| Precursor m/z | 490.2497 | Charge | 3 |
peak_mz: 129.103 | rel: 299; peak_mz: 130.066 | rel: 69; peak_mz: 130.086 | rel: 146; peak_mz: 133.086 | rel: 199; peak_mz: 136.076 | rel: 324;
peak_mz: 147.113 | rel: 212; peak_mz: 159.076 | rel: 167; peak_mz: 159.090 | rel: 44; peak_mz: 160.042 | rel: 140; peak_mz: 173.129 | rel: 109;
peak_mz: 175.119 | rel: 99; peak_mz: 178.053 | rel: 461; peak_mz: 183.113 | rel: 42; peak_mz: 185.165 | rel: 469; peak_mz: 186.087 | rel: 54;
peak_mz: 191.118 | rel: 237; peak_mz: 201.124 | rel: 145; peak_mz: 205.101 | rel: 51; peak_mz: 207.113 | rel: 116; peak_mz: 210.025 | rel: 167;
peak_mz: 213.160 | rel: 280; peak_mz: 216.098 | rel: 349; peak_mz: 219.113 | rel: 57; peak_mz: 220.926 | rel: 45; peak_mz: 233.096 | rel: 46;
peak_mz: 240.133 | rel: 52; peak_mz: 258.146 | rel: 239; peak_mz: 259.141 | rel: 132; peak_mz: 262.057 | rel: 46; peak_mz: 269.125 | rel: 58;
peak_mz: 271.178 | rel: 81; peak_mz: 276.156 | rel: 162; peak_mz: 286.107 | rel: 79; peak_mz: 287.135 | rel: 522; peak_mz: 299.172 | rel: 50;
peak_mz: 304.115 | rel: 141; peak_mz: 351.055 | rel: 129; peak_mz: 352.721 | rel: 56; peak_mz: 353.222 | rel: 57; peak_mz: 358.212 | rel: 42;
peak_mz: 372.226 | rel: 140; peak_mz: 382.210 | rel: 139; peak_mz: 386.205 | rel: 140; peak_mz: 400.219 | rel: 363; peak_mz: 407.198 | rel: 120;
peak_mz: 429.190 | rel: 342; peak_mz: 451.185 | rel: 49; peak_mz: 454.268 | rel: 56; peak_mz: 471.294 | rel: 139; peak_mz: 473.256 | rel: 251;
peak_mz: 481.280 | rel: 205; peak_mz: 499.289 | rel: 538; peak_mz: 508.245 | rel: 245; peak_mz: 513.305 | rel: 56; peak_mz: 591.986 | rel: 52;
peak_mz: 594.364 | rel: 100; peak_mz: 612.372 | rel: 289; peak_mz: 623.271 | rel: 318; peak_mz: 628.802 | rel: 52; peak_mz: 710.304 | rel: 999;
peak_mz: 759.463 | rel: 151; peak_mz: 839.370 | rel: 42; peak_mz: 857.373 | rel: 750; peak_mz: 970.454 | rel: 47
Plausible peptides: {"IVTGGAIFSDTMEK": 0.99}
Calculated mass: 1467.7279 Da | Error: -0.4 ppm | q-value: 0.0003 | Protein: Uncharacterized protein DDB_G0290685 (DDB_G0290685, Q54G14) | Protein positions: 341-354 | Taxon: Dictyostelium discoideum | Order taken from the database: I1-V2, T3-A6
Matched peaks:
peak_mz: 129.103 | rel: 299 | annotation: y1-H2O+; peak_mz: 130.066 | rel: 69 | annotation: y2-NH3++; peak_mz: 130.086 | rel: 146 | annotation: y1-NH3+; peak_mz: 133.086 | rel: 199 | annotation: none; peak_mz: 136.076 | rel: 324 | annotation: none;
peak_mz: 147.113 | rel: 212 | annotation: y1+; peak_mz: 159.076 | rel: 167 | annotation: internal TG; peak_mz: 159.090 | rel: 44 | annotation: none; peak_mz: 160.042 | rel: 140 | annotation: none; peak_mz: 173.129 | rel: 109 | annotation: internal VT-CO;
peak_mz: 175.119 | rel: 99 | annotation: none; peak_mz: 178.053 | rel: 461 | annotation: none; peak_mz: 183.113 | rel: 42 | annotation: internal VT-H2O; peak_mz: 185.165 | rel: 469 | annotation: a2+; peak_mz: 186.087 | rel: 54 | annotation: internal GGA;
peak_mz: 191.118 | rel: 237 | annotation: none; peak_mz: 201.124 | rel: 145 | annotation: internal VT; peak_mz: 205.101 | rel: 51 | annotation: internal TM-CO; peak_mz: 207.113 | rel: 116 | annotation: none; peak_mz: 210.025 | rel: 167 | annotation: none;
peak_mz: 213.160 | rel: 280 | annotation: b2+; peak_mz: 216.098 | rel: 349 | annotation: internal TGG; peak_mz: 219.113 | rel: 57 | annotation: none; peak_mz: 220.926 | rel: 45 | annotation: none; peak_mz: 233.096 | rel: 46 | annotation: internal TM;
peak_mz: 240.133 | rel: 52 | annotation: none; peak_mz: 258.146 | rel: 239 | annotation: y2-H2O+; peak_mz: 259.141 | rel: 132 | annotation: none; peak_mz: 262.057 | rel: 46 | annotation: none; peak_mz: 269.125 | rel: 58 | annotation: none;
peak_mz: 271.178 | rel: 81 | annotation: none; peak_mz: 276.156 | rel: 162 | annotation: y2+; peak_mz: 286.107 | rel: 79 | annotation: internal SDT-H2O; peak_mz: 287.135 | rel: 522 | annotation: internal TGGA; peak_mz: 299.172 | rel: 50 | annotation: internal GGAI;
peak_mz: 304.115 | rel: 141 | annotation: internal SDT; peak_mz: 351.055 | rel: 129 | annotation: none; peak_mz: 352.721 | rel: 56 | annotation: none; peak_mz: 353.222 | rel: 57 | annotation: b4-H2O+; peak_mz: 358.212 | rel: 42 | annotation: none;
peak_mz: 372.226 | rel: 140 | annotation: none; peak_mz: 382.210 | rel: 139 | annotation: none; peak_mz: 386.205 | rel: 140 | annotation: none; peak_mz: 400.219 | rel: 363 | annotation: none; peak_mz: 407.198 | rel: 120 | annotation: y3+;
peak_mz: 429.190 | rel: 342 | annotation: y7++; peak_mz: 451.185 | rel: 49 | annotation: internal FSDT; peak_mz: 454.268 | rel: 56 | annotation: none; peak_mz: 471.294 | rel: 139 | annotation: a6+; peak_mz: 473.256 | rel: 251 | annotation: none;
peak_mz: 481.280 | rel: 205 | annotation: b6-H2O+; peak_mz: 499.289 | rel: 538 | annotation: b6+; peak_mz: 508.245 | rel: 245 | annotation: y4+; peak_mz: 513.305 | rel: 56 | annotation: none; peak_mz: 591.986 | rel: 52 | annotation: none;
peak_mz: 594.364 | rel: 100 | annotation: b7-H2O+; peak_mz: 612.372 | rel: 289 | annotation: b7+; peak_mz: 623.271 | rel: 318 | annotation: y5+; peak_mz: 628.802 | rel: 52 | annotation: y12++; peak_mz: 710.304 | rel: 999 | annotation: y6+;
peak_mz: 759.463 | rel: 151 | annotation: none; peak_mz: 839.370 | rel: 42 | annotation: y7-H2O+; peak_mz: 857.373 | rel: 750 | annotation: y7+; peak_mz: 970.454 | rel: 47 | annotation: y8+

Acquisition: Taxon: Dictyostelium discoideum. Conditions of this sample: strain: AX3; genotype: wild type; treatment: immunoprecipitation with anti-O-Ser-fucose antibody; extract: anti-FOS immunoprecipitate. Digestion enzyme: trypsin. Data were collected with HCD fragmentation on Q Exactive Plus.